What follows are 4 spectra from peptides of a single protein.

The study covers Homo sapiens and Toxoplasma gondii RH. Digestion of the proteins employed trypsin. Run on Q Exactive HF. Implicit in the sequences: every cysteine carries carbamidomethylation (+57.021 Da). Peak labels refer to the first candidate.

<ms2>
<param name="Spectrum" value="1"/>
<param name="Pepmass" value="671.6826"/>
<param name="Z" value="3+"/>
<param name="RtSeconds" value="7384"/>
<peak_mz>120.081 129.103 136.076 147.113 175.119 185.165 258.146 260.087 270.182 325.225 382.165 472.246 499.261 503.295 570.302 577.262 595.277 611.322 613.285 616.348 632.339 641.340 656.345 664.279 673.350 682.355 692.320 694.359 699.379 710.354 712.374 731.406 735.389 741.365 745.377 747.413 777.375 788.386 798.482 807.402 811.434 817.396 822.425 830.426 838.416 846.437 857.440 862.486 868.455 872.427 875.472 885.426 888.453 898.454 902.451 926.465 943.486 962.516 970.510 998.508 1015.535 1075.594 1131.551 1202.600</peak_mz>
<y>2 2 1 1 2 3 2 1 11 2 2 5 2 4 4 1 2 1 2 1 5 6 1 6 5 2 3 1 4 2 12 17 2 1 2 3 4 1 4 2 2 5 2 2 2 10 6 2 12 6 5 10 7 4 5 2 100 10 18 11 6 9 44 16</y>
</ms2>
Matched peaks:
ion	m/z
imm F	120.081
y1-H2O	129.103
y1	147.113
y2-NH3	258.146
y4	499.261
y5	570.302
y6	641.340
y14-H2O^2+	656.345
y7-H2O	694.359
y7	712.374
b7	741.365
y17-NH3^2+	807.402
y8	811.434
y9	868.455
b9	885.426
a10	970.510
b10	998.508
y10	1015.535
b12	1202.600
Assignment: ERPGPFGGSLFGVAAASHQK 99%
Probable second peptide in the scan: VLGMPDVETAVGR/2 at m/z 672.35, with y1 175.119, b3 270.182, y5 503.295, y6 632.339, y7 731.406, y8 846.437, y9 943.486, y11 1131.551

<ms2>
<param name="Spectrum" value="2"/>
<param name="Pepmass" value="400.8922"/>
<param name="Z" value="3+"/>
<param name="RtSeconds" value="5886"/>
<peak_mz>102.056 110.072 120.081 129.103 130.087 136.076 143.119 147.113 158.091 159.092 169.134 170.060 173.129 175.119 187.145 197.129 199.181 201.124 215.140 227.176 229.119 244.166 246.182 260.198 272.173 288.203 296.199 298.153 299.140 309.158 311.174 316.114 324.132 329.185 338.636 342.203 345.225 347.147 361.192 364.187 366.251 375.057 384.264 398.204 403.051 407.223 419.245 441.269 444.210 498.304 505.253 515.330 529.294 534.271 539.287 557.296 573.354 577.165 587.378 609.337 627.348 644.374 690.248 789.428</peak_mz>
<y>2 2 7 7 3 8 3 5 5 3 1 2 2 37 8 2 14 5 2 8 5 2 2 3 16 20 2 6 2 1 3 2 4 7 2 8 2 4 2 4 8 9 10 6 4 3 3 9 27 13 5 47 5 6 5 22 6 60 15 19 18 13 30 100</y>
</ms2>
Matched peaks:
ion	m/z
imm E	102.056
y1-NH3	158.091
y1	175.119
y2	288.203
b3-H2O	311.174
internal AED	316.114
b3	329.185
y3-NH3	384.264
b4	444.210
y4-NH3	498.304
y4	515.330
b5-H2O	539.287
b5	557.296
y5-NH3	627.348
y5	644.374
Assignment: KAEDLENLLR 99%

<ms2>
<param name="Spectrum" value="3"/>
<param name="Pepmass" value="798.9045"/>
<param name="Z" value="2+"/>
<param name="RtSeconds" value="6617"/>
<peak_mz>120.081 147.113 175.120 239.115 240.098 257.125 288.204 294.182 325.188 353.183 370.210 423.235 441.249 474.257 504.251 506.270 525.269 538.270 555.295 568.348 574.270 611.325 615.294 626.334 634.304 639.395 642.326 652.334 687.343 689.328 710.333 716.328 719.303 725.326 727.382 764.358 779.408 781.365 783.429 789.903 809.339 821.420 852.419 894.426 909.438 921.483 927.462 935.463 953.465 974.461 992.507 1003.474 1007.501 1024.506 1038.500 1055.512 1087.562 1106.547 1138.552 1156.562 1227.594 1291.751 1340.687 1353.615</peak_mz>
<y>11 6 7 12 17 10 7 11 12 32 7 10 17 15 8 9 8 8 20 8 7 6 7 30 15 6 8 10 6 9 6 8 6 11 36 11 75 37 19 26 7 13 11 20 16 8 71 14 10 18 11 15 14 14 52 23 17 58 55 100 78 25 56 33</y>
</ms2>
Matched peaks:
ion	m/z
imm F	120.081
y1	147.113
b2-H2O	239.115
b2-NH3	240.098
b2	257.125
y2	294.182
b3-NH3	353.183
b3	370.210
b4-H2O	423.235
b4	441.249
b5-NH3	525.269
y4-NH3	538.270
y4	555.295
y5	626.334
y6	727.382
precursor-H2O^2+	789.903
b8-H2O	852.419
y8	927.462
b9-H2O	953.465
b10-H2O	1024.506
y9-NH3	1038.500
y9	1055.512
b11-H2O	1138.552
b11	1156.562
y11	1227.594
y12	1340.687
Assignment: QQLATQEATANFFK 99%

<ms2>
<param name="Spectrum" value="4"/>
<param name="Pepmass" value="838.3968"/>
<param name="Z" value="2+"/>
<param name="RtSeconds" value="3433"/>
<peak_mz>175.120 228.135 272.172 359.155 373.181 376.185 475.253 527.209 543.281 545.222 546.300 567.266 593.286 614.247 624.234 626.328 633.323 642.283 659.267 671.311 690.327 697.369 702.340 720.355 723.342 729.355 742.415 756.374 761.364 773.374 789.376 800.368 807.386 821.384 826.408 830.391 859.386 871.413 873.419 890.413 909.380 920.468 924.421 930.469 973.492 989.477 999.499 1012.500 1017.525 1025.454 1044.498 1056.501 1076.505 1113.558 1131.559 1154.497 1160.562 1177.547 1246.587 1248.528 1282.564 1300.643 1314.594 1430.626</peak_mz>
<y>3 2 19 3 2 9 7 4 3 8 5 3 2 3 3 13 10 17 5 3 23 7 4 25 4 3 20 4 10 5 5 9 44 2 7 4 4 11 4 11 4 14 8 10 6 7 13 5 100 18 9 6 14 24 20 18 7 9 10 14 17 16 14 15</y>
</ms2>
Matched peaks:
ion	m/z
y3-NH3	359.155
y3	376.185
y4	475.253
b6-H2O	527.209
internal PLSSSA	543.281
b6	545.222
y6	633.323
b7	659.267
y7-H2O	702.340
y7	720.355
y8-H2O	789.376
y8	807.386
y9	920.468
y10	1017.525
b11-H2O	1025.454
y11-H2O	1113.558
y11	1131.559
y12	1246.587
Assignment: LGDSGDNPLSSSAVNDK 99%
Probable second peptide in the scan: VSLEATSVEAPGGGM[+15.9949]QK/2 at m/z 838.91, with y7 690.327, y8 761.364, y10 989.477, y11 1076.505

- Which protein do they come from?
  Uncharacterized protein (BN1205_057920, B9QJ77, Toxoplasma gondii).